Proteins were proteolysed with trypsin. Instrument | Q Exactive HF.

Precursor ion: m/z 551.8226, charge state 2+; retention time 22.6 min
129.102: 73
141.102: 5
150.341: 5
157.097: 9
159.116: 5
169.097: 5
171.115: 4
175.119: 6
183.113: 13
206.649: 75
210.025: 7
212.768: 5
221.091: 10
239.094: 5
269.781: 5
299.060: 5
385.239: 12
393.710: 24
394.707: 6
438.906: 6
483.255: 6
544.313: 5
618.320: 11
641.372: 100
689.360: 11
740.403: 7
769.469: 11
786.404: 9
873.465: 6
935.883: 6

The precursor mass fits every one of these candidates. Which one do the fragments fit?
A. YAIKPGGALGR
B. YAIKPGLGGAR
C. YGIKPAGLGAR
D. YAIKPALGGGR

C

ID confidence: 99%
Peaks accounted for:
| m/z | ion |
|---|---|
| 175.12 | y1 |
| 221.09 | b2 |
| 385.24 | y8++ |
| 544.31 | y6 |
| 641.37 | y7 |
| 769.47 | y8 |